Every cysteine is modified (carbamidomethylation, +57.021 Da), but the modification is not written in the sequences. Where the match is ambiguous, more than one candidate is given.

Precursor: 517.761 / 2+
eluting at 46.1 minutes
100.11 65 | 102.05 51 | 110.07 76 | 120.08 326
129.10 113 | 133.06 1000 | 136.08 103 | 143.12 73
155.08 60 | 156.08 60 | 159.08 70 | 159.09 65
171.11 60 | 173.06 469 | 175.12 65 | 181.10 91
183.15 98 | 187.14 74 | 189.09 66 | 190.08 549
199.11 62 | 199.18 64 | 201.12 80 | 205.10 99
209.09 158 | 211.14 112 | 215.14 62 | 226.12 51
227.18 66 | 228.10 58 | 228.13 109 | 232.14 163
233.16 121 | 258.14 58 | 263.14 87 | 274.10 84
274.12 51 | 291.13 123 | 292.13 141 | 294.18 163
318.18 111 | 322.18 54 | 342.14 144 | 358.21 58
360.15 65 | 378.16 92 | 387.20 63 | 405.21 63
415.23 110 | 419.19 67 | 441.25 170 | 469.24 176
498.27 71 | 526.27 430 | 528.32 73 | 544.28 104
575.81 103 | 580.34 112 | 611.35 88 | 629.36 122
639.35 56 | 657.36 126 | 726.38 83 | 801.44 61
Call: EPLFGISTGN (very strong, 99%)
Modifications: none | Molecular formula: C46H71N11O16 | Monoisotopic mass: 1033.5080 Da | Matched intensity: 65% | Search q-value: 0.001 | Taxon: Homo sapiens | Measured neutral mass: 1033.507 Da | Cleavage: one end was not made by the enzyme
Matched peaks:
* 102.05 = a1
* 120.08 = immonium F
* 133.06 = y1
* 143.12 = internal GI-CO
* 159.08 = internal TG
* 171.11 = internal GI
* 173.06 = y2-NH3
* 183.15 = internal PL-CO
* 189.09 = internal ST
* 190.08 = y2
* 199.11 = a2
* 201.12 = internal IS
* 205.10 = internal FG
* 209.09 = b2-H2O
* 211.14 = internal PL
* 258.14 = internal GIS
* 274.10 = y3-NH3
* 291.13 = y3
* 318.18 = internal LFG
* 322.18 = b3-H2O
* 358.21 = internal PLF
* 360.15 = y4-H2O
* 378.16 = y4
* 405.21 = internal FGIS
* 415.23 = internal PLFG
* 469.24 = b4-H2O
* 526.27 = b5-H2O
* 528.32 = internal PLFGI
* 544.28 = b5
* 629.36 = a6
* 639.35 = b6-H2O
* 657.36 = b6
* 726.38 = b7-H2O

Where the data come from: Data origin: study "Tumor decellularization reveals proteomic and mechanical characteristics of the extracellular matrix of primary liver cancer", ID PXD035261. Sampled organism(s): Homo sapiens. Protease for the digest: trypsin. Instrument: Orbitrap Fusion Lumos (fragmentation by HCD).